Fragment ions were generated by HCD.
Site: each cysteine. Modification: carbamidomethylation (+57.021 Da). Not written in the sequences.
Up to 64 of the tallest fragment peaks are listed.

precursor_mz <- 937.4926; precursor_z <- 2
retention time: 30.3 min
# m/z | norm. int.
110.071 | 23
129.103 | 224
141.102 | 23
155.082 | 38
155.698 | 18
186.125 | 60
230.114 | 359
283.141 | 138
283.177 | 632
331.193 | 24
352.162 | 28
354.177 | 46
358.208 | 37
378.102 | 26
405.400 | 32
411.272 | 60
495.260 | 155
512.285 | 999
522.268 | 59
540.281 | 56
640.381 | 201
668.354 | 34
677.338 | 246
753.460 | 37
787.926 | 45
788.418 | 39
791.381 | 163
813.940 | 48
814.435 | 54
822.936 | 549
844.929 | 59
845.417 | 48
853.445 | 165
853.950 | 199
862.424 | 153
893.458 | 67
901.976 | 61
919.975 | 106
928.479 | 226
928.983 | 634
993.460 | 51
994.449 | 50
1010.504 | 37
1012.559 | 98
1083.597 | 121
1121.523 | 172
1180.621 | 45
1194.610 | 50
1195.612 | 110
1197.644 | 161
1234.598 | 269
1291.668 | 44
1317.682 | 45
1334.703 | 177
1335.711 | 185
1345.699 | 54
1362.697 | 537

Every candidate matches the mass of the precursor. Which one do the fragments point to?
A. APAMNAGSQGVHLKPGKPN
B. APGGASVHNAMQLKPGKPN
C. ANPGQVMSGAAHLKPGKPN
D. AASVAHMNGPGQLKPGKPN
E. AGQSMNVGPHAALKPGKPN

It's B: APGGASVHNAMQLKPGKPN. b and y ions with a match: 11 for A, 22 for B, 11 for C, 11 for D and 10 for E.

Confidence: firm
Peak labels: 512.29 (y5+); 928.98 (parent-NH3++); 283.18 (int(KPG)); 822.94 (b17++); 1362.70 (b14+); 230.11 (y2+); 1234.60 (b13+); 677.34 (b8+); 928.48 (parent-H2O++); 640.38 (y6+); 853.95 (y17++ isotope); 1335.71 (y12+ isotope); 1334.70 (y12+); 1121.52 (b12+); 853.45 (y17++); 791.38 (b9+); 1197.64 (y11+); 495.26 (y5-NH3+); 862.42 (b10+); 283.14 (b4+); 1083.60 (y10+); 1012.56 (y9+); 893.46 (y18-NH3++); 901.98 (y18++); 411.27 (int(KPGK)); 186.13 (int(GK)); 522.27 (b7-H2O+); 844.93 (y17-NH3++); 540.28 (b7+); 814.44 (b17-NH3++); 993.46 (b11+); 813.94 (b17-H2O++); 354.18 (b5+); 1180.62 (y11-NH3+); 1317.68 (y12-NH3+); 155.08 (int(PG)); 753.46 (y7+); 358.21 (y3+); 110.07 (Imm-H); 141.10 (a2+)